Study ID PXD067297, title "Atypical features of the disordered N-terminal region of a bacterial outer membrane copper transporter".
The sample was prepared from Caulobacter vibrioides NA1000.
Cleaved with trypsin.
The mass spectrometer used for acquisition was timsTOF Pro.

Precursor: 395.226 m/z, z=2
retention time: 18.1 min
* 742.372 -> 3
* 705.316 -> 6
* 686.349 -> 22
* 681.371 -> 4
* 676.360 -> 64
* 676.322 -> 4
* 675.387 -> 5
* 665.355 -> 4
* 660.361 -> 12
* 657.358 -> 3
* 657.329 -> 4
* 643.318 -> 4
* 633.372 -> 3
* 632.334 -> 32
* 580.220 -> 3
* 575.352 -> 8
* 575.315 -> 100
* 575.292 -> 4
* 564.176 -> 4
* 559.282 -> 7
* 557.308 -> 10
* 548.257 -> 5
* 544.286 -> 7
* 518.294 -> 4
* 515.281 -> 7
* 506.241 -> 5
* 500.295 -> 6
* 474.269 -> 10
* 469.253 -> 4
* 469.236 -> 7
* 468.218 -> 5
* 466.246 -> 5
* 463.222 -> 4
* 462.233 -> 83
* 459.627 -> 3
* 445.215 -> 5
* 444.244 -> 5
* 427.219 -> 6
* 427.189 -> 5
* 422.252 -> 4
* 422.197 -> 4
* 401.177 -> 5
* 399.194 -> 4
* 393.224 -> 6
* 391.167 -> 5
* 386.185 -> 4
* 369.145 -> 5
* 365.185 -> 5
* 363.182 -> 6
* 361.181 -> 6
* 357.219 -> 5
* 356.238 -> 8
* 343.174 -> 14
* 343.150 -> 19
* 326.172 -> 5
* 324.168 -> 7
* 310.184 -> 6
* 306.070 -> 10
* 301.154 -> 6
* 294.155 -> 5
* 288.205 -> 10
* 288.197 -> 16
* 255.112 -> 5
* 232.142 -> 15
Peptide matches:
#1 LTITEGR, very likely, 95%
Elemental formula: C33H60N10O12
Fragment assignments:
* 742.372 -> 3 ?
* 705.316 -> 6 ?
* 686.349 -> 22 ?
* 681.371 -> 4 ?
* 676.360 -> 64 y6
* 676.322 -> 4 ?
* 675.387 -> 5 ?
* 665.355 -> 4 ?
* 660.361 -> 12 ?
* 657.358 -> 3 ?
* 657.329 -> 4 ?
* 643.318 -> 4 ?
* 633.372 -> 3 ?
* 632.334 -> 32 ?
* 580.220 -> 3 ?
* 575.352 -> 8 ?
* 575.315 -> 100 y5
* 575.292 -> 4 ?
* 564.176 -> 4 ?
* 559.282 -> 7 ?
* 557.308 -> 10 y5-H2O
* 548.257 -> 5 ?
* 544.286 -> 7 ?
* 518.294 -> 4 ?
* 515.281 -> 7 ?
* 506.241 -> 5 ?
* 500.295 -> 6 ?
* 474.269 -> 10 ?
* 469.253 -> 4 ?
* 469.236 -> 7 ?
* 468.218 -> 5 ?
* 466.246 -> 5 ?
* 463.222 -> 4 ?
* 462.233 -> 83 y4
* 459.627 -> 3 ?
* 445.215 -> 5 ?
* 444.244 -> 5 ?
* 427.219 -> 6 ?
* 427.189 -> 5 ?
* 422.252 -> 4 ?
* 422.197 -> 4 ?
* 401.177 -> 5 ?
* 399.194 -> 4 ?
* 393.224 -> 6 ?
* 391.167 -> 5 ?
* 386.185 -> 4 ?
* 369.145 -> 5 ?
* 365.185 -> 5 ?
* 363.182 -> 6 ?
* 361.181 -> 6 y3
* 357.219 -> 5 ?
* 356.238 -> 8 ?
* 343.174 -> 14 y3-H2O
* 343.150 -> 19 ?
* 326.172 -> 5 ?
* 324.168 -> 7 ?
* 310.184 -> 6 ?
* 306.070 -> 10 ?
* 301.154 -> 6 ?
* 294.155 -> 5 ?
* 288.205 -> 10 ?
* 288.197 -> 16 ?
* 255.112 -> 5 ?
* 232.142 -> 15 y2